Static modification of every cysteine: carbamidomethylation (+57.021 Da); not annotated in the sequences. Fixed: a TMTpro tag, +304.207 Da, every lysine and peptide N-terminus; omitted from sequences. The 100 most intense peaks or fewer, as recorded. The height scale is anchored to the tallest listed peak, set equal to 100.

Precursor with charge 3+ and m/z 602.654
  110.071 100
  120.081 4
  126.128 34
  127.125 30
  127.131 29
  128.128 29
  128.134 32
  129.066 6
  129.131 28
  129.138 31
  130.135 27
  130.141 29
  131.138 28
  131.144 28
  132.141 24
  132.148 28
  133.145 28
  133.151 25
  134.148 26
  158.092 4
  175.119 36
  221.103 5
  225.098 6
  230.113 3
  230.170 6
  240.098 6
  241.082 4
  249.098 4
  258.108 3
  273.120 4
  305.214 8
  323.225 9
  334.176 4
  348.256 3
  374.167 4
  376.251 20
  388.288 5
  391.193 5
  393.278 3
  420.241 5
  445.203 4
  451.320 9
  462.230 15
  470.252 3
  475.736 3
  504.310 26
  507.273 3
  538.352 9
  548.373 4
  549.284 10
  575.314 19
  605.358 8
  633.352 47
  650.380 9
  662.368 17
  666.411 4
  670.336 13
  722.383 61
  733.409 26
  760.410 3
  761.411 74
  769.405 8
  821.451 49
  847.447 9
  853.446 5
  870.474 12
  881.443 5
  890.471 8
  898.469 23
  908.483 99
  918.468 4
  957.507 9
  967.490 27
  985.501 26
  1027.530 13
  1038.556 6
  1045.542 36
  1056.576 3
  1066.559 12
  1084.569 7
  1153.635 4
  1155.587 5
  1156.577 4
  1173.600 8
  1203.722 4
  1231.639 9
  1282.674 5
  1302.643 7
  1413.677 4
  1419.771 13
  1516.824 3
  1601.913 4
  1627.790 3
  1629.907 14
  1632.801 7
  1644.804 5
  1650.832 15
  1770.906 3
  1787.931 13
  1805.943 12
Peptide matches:
#1 AQEQHSVFLATDR (99%)
Monoisotopic mass: 1804.9393 Da
Protein: R-spondin-2 (Rspo2, I7GAZ6)
Position in protein: 235-247
Peak annotations: y1 at 175.119 | y3 at 391.193 | y4 at 462.230 | y5 at 575.314 | y6 at 722.383 | y7 at 821.451 | y8 at 908.483 | y9 at 1045.542 | y10 at 1173.600 | y11 at 1302.643 | b1 at 376.251 | b2 at 504.310 | b3 at 633.352 | b4 at 761.411 | b5 at 898.469 | b6 at 985.501 | b7 at 1084.569 | b8 at 1231.639 | y1-NH3 at 158.092 | y2-NH3 at 273.120 | y3-NH3 at 374.167 | y4-NH3 at 445.203 | y8-H2O at 890.471 | y9-H2O at 1027.530 | y10-H2O at 1155.587 | y10-NH3 at 1156.577 | y12-NH3 at 1413.677 | b5-NH3 at 881.443 | b6-H2O at 967.490 | b7-H2O at 1066.559 | a1 at 348.256 | a3 at 605.358 | a5 at 870.474 | a6 at 957.507 | a7 at 1056.576 | prec at 1805.943 | int HS at 225.098 | int QE-CO at 230.113 | int QE-H2O at 240.098 | int QE at 258.108 | int SVF at 334.176 | immonium H at 110.071 | immonium F at 120.081 | intact tag at 305.214 | tag reporter at 126.128 | tag reporter at 127.125 | tag reporter at 127.131 | tag reporter at 128.128 | tag reporter at 128.134 | tag reporter at 129.131 | tag reporter at 129.138 | tag reporter at 130.135 | tag reporter at 130.141 | tag reporter at 131.138 | tag reporter at 131.144 | tag reporter at 132.141 | tag reporter at 132.148 | tag reporter at 133.145 | tag reporter at 133.151 | tag reporter at 134.148

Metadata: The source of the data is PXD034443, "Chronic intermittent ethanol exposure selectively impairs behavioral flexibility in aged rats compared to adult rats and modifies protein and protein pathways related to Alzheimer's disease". Sample species: Rattus norvegicus. Sample conditions: material: hippocampus; time: young adult (8 weeks old at start); tmt mix: ethanol gavage and water gavage rats; fraction: 18. Proteolytic enzyme: trypsin. Acquisition was done on Q Exactive HF.